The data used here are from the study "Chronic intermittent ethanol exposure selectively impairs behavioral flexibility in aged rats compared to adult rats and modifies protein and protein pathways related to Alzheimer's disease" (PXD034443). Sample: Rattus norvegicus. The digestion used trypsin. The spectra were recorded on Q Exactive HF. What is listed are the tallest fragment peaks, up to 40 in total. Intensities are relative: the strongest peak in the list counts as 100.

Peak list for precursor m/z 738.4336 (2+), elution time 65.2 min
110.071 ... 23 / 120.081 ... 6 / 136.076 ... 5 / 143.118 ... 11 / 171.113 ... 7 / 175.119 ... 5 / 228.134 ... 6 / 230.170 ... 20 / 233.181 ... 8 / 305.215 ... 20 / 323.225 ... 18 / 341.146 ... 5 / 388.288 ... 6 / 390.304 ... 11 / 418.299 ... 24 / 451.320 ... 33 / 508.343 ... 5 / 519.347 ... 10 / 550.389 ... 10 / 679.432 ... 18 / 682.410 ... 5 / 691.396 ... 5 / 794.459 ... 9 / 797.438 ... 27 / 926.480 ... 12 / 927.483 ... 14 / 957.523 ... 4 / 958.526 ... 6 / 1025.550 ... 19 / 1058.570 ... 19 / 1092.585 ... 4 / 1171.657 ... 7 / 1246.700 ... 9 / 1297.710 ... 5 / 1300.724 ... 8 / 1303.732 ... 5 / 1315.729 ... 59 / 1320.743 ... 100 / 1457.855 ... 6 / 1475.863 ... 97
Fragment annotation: 1475.863 parent; 451.320 y1; 797.438 b4; 418.299 b1; 305.215 intact tag; 1025.550 b6; 1058.570 y6; 679.432 y3; 927.483 b5 M+1; 926.480 b5; 390.304 a1; 519.347 b2; 550.389 y2; 794.459 y4; 682.410 b3; 136.076 immonium Y; 957.523 y5
Ranked matches:
  [+304.2071]-LTYDEVK[+304.2071] (confident)
Modified residues: a TMTpro tag on the N-terminus and a TMTpro tag on K7
Monoisotopic mass: 1474.8528 Da
Precursor error: -0.1 ppm
Bonds covered: 6 of 6
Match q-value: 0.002
Measured neutral mass: 1474.853 Da
Order taken from the database: none